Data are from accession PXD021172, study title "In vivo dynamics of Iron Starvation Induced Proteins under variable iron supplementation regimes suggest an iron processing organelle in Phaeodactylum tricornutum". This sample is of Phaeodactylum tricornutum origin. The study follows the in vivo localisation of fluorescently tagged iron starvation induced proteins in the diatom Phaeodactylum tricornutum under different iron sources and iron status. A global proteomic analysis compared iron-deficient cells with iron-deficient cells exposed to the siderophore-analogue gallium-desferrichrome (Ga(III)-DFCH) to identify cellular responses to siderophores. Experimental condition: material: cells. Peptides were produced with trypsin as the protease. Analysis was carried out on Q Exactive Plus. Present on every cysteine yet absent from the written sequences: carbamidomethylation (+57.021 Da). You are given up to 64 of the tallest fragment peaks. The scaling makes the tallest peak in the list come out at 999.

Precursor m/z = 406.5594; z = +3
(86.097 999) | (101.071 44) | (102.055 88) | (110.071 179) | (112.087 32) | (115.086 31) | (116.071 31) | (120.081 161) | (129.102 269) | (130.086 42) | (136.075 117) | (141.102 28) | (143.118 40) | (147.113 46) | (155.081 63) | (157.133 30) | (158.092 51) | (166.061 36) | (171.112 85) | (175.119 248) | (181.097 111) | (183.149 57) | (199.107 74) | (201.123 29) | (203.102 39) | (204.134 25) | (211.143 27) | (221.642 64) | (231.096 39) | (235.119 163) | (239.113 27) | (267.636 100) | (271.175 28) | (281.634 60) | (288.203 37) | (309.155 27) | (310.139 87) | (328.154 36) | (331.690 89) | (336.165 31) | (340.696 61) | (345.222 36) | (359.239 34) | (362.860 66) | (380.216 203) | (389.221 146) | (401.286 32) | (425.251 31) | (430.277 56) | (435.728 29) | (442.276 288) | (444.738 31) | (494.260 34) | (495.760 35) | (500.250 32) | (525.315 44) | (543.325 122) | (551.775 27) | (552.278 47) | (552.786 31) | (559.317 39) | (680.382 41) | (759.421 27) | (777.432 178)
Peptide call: LPTEPHTPGLR
Estimated confidence: very high
Calculated monoisotopic mass: 1216.6564 Da | Mass error: -0.0 ppm | Explained intensity: 70% | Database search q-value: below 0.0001 | Source protein: Glycylpeptide N-tetradecanoyltransferase (PTTT1_LOCUS19578, A0A8J9S5Q2) | Protein positions: 178-188 | Order not fixed by the main ion series: T3-E4
Interpreted peaks: y1 (175.119); y2 (288.203); y3 (345.222); y4 (442.276); y4^2 (221.642); y5 (543.325); y6 (680.382); y6^2 (340.696); y7 (777.432); y7^2 (389.221); y10^2 (552.786); b2 (211.143); y1-NH3 (158.092); y2-NH3 (271.175); y4-NH3 (425.251); y5-H2O (525.315); y6-H2O^2 (331.690); y7-H2O (759.421); y7-H2O^2 (380.216); y8-H2O^2 (444.738); a2 (183.149); int(GL-CO) (143.118); int(PG) (155.081); int(GL) (171.112); int(PT-H2O) (181.097); int(PT) (199.107); int(TE-CO) (203.102); int(TE) (231.096); int(PH) (235.119); int(HT) (239.113); int(PHT) (336.165); imm. L/I (86.097); imm. E (102.055); imm. H (110.071); imm. R-NH3 (112.087)